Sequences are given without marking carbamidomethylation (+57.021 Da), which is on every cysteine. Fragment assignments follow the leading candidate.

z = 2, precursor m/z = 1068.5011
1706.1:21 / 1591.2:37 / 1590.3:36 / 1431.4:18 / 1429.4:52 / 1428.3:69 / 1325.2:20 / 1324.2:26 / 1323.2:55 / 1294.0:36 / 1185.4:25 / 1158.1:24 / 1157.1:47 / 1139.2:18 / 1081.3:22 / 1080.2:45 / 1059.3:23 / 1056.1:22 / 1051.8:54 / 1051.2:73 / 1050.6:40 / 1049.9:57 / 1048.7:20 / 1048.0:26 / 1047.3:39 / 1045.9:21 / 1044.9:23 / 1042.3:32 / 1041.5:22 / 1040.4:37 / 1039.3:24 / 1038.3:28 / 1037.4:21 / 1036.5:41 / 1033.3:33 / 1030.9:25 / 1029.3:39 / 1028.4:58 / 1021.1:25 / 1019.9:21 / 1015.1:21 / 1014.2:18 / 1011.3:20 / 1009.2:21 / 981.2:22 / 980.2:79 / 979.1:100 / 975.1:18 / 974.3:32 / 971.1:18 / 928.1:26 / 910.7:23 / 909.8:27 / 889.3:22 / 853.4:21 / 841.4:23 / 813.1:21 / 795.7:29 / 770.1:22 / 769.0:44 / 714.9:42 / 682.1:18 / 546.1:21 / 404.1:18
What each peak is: 404.1 [y4], 769.0 [y7 +SYD], 979.1 [y9 +PL], 1080.2 [y10 +T], 1323.2 [y12 +DQ], 1590.3 [y15 +GPI], 795.7 [y15²⁺], 853.4 [y16²⁺ +D], 909.8 [y17²⁺ +I], 974.3 [y18²⁺ +E], 546.1 [b5], 813.1 [b8 +GPI], 928.1 [b9 +D], 1056.1 [b10 +Q], 1157.1 [b11 +T], 1139.2 [b11-H2O], 682.1 [y6 or b7-H2O], 1059.3 [p-H2O²⁺], 770.1 [y7 13C], 980.2 [y9 13C], 1081.3 [y10 13C], 1158.1 [b11 13C], 1324.2 [y12 13C], 1591.2 [y15 13C]
Proposed sequence: STEIDGPIDQTPLSYDAEGK
Confidence in the match: near certain, 99%
Modified residues: none
Calculated monoisotopic mass: 2134.9906 Da
Precursor error: -1.4 ppm
Residues the ladder does not order: S1-T2, G6-I8, P12-L13, S14-D16, A17-K20

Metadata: The proteins were cleaved with trypsin. Precursors were fragmented using CID. Expect fragment mass errors of up to 0.5 m/z.